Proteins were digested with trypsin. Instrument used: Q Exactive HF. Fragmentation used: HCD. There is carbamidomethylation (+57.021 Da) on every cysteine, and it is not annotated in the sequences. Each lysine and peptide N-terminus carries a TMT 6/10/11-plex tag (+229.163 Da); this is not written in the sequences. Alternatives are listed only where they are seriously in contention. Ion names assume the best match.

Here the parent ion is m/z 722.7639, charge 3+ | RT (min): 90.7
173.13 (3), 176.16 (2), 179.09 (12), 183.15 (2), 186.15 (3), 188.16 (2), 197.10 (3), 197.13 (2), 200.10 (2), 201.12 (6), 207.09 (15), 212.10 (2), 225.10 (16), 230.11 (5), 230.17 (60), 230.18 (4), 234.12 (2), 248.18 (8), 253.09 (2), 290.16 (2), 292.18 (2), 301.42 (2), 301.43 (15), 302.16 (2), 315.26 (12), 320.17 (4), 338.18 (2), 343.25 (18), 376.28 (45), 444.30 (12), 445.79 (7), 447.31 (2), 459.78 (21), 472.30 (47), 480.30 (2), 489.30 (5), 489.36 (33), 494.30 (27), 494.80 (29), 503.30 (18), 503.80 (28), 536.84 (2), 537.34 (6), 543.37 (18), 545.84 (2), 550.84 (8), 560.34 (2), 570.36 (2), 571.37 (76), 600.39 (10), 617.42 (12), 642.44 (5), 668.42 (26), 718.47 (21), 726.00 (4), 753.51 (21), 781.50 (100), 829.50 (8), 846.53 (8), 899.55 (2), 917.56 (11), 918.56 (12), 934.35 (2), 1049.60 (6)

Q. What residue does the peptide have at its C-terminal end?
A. Lysine, symbol K.

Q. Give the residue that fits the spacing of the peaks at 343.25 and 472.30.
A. It works out to 129.05, which fits glutamate (E) (residue mass 129.04).

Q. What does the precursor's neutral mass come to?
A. 2165.270 Da, where the mass equals 3 times (m/z − 1.00728).

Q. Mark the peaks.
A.
376.28: y1+ +K
489.36: y2+ +L
617.42: y3+ +Q
718.47: y4+ +T
846.53: y5+ +Q
917.56: y6+ +A
343.25: b1+ +I
472.30: b2+ +E
571.37: b3+ +V
668.42: b4+ +P
781.50: b5+ +L
918.56: b6+ +H
459.78: b6++
503.30: b7++ +S
600.39: y3-NH3+
829.50: y5-NH3+
899.55: y6-H2O+
494.30: b7-H2O++
550.84: b8-H2O++
315.26: a1+
444.30: a2+
543.37: a3+
753.51: a5+
173.13: int. SL-CO
197.10: int. HS-CO
197.13: int. VP
200.10: int. AQ
201.12: int. SL
207.09: int. HS-H2O
212.10: int. QT-H2O
225.10: int. HS
230.11: int. QT
320.17: int. LHS-H2O
338.18: int. LHS
230.17: tag ion
494.80: b7-H2O++ isotope

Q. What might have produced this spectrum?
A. IEVPLHSLMAQTQLK
Confidence: confident, 99%
Close rivals: none close

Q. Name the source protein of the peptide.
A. Heat shock protein 105 kDa (Hsph1, Q61699), residues 317 to 331.